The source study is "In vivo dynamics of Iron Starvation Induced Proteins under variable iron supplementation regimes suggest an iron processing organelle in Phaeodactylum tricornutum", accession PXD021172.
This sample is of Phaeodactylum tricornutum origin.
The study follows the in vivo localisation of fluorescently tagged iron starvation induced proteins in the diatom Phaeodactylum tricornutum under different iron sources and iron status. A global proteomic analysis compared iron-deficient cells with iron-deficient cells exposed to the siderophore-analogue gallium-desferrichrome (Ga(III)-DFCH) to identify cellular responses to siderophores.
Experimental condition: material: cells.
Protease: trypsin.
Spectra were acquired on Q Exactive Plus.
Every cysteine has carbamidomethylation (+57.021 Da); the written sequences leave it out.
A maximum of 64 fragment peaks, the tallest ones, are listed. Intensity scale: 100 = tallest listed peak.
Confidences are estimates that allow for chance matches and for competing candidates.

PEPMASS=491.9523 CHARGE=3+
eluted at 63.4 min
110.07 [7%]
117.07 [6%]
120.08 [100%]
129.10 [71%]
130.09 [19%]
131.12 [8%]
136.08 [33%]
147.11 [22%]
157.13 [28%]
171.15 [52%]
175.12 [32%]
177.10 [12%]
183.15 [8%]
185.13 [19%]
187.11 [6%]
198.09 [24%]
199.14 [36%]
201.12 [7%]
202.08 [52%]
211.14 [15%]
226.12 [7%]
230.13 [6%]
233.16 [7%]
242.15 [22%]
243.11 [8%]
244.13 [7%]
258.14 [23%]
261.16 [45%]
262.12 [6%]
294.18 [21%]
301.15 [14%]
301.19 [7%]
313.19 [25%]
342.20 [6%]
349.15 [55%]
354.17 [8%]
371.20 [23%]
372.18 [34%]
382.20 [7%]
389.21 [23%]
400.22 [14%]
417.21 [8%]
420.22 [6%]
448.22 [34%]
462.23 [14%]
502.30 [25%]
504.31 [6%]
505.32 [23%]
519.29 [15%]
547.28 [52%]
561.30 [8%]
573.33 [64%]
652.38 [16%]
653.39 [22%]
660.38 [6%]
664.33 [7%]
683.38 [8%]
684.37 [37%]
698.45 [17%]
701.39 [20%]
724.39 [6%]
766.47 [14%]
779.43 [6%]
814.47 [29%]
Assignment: VVSNFIIQALQNK - almost certain, 99%
PTMs: none
Molecular formula: C67H112N18O19
Precursor mass error: -0.0 ppm
Bond coverage: 10 of 12
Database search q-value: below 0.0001
From protein: UDP-glucuronate decarboxylase (PHATRDRAFT_41531, B7GEG7)
Residues: 374-386
Protein's organism: Phaeodactylum tricornutum
Peak labels:
* 147.11 = y1
* 261.16 = y2
* 389.21 = y3
* 502.30 = y4
* 573.33 = y5
* 701.39 = y6
* 814.47 = y7
* 199.14 = b2
* 400.22 = b4
* 547.28 = b5
* 660.38 = b6
* 129.10 = y1-H2O
* 130.09 = y1-NH3
* 244.13 = y2-NH3
* 371.20 = y3-H2O
* 372.18 = y3-NH3
* 684.37 = y6-NH3
* 382.20 = b4-H2O
* 171.15 = a2
* 519.29 = a5
* 157.13 = AL-CO internal
* 185.13 = AL internal
* 187.11 = VS internal
* 202.08 = SN internal
* 242.15 = IQ internal
* 243.11 = QN internal
* 262.12 = NF internal
* 301.15 = VSN internal
* 313.19 = IQA internal
* 349.15 = SNF internal
* 448.22 = VSNF internal
* 462.23 = SNFI internal
* 120.08 = F immonium